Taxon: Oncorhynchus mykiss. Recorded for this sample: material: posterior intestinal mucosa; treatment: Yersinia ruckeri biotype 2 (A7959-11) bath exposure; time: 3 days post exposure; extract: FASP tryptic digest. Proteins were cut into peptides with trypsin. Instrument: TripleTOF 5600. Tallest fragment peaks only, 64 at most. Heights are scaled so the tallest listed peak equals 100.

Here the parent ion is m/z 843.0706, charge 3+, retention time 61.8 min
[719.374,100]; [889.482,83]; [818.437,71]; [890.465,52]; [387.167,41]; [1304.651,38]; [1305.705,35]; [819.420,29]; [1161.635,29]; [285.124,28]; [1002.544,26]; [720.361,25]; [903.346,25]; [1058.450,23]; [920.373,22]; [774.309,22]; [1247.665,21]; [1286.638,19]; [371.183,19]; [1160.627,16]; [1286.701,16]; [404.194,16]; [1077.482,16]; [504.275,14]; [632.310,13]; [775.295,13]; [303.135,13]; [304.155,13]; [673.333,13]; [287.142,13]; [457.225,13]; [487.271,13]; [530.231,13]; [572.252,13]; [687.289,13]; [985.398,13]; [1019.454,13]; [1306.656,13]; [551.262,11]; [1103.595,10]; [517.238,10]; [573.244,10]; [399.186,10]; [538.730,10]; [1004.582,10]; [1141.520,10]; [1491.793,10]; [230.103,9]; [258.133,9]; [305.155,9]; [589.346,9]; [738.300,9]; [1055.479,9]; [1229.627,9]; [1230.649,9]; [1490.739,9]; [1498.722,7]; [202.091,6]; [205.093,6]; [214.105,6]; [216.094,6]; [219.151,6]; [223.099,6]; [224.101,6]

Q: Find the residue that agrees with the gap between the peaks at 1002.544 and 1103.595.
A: A gap of 101.051 fits threonine (T), residue mass 101.048.

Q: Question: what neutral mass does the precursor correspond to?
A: Neutral mass: 2526.190 Da; formula: (m/z − 1.00728) × 3.

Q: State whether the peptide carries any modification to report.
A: No, none.

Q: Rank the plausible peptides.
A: QFQADNSEVGFGSGTLAVSQSIER
Reliability: 99%

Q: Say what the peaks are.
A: 304.155 = y2, 387.167 = b3-NH3, 404.194 = b3, 457.225 = b4-H2O, 504.275 = y4, 572.252 = b5-H2O, 719.374 = y6, 774.309 = b7-NH3, 818.437 = y7, 889.482 = y8, 903.346 = b8-NH3, 920.373 = b8, 1002.544 = y9, 1019.454 = b9, 1058.450 = b10-H2O, 1103.595 = y10, 1160.627 = y11, 1229.627 = y12-H2O, 1230.649 = y12-NH3, 1247.665 = y12, 1490.739 = y15-H2O

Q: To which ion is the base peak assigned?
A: m/z 719.374 is labelled y6, which refers to the last 6 residues (SQSIER), charge 1+.

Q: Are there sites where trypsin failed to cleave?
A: Zero missed sites.

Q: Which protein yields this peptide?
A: Aminopeptidase (anpepb, A0A8C7W899), residues 939 to 962; the same sequence is also encoded elsewhere (other genes: 1).

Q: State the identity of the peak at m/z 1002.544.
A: mz=1002.544; ion=y9; description=the last 9 residues (LAVSQSIER), charge 1+